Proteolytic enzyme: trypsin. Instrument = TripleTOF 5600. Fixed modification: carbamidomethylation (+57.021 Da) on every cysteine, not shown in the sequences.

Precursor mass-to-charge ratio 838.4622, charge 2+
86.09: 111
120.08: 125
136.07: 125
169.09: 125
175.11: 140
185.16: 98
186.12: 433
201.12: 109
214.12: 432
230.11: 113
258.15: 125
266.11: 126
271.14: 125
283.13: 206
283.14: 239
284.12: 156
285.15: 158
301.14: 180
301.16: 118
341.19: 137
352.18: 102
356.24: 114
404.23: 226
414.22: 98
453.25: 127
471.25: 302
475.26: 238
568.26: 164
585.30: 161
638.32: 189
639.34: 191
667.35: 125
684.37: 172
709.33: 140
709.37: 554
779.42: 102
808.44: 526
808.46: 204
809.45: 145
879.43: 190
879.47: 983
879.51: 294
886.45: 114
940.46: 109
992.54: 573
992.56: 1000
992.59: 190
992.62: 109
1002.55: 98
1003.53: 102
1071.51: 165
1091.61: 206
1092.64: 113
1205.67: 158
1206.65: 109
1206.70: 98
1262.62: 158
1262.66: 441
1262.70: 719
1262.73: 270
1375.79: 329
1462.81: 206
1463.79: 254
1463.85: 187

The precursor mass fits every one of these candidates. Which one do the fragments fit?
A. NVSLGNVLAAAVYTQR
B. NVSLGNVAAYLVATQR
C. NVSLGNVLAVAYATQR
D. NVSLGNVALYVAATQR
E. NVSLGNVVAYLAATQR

Answer: C

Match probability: 99%
Marked peaks:
mz,ion
404.23,y3
475.26,y4
638.32,y5
709.37,y6
808.44,y7
879.47,y8
992.56,y9
1091.61,y10
1205.67,y11
1262.70,y12
1375.79,y13
1462.81,y14
214.12,b2
471.25,b5
585.30,b6
684.37,b7
283.14,b3-H2O
284.12,b3-NH3
453.25,b5-H2O
568.26,b6-NH3
667.35,b7-NH3
186.12,a2
258.15,internal SLG
271.14,internal GNV
86.09,Imm-L/I